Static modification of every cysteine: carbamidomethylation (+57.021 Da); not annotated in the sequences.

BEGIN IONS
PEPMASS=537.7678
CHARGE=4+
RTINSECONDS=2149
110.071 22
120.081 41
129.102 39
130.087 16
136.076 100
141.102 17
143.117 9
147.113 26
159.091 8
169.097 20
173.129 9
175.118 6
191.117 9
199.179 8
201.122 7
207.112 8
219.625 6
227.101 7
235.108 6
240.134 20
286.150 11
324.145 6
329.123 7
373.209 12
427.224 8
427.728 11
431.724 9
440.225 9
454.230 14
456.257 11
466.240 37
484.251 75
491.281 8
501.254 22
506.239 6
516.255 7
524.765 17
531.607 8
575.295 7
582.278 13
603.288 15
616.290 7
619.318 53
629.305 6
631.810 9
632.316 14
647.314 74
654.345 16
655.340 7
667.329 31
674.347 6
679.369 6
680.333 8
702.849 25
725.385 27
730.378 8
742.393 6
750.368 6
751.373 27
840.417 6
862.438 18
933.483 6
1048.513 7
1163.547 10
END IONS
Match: REPTYPAAVDWHAYASSVK
Match confidence: 99%
Formula: C98H142N26O29 | Calculated mass: 2147.0436 Da | Explained intensity: 77% | Bond coverage: 13 of 18 | Order not shown by the fragments: R1-E2, P3-T4, A15-V18
Ion assignments:
110.071	imm H
129.102	y(1)-H2O
130.087	y(1)-NH3
136.076	imm Y
141.102	internal PA-CO
147.113	y(1)
159.091	imm W
169.097	internal PA
207.112	internal AY-CO
227.101	internal EP
235.108	internal AY
240.134	internal PAA
286.150	b(2)
324.145	internal WH
431.724	y(8)++
454.230	internal PAAVD
456.257	a(4)
466.240	b(4)-H2O
484.251	b(4)
491.281	y(5)
501.254	y(14)+++
516.255	y(9)-NH3++
524.765	y(9)++
582.278	y(10)++
619.318	a(5)
629.305	b(5)-H2O
631.810	y(11)++
632.316	y(11)++ 13C
647.314	b(5)
654.345	y(6)
667.329	y(12)++
702.849	y(13)++
725.385	y(7)
751.373	y(14)++
862.438	y(8)
1048.513	y(9)
1163.547	y(10)

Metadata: The sample: run type: standard. The technique used to fragment the peptides was HCD. Source: synthetic peptides.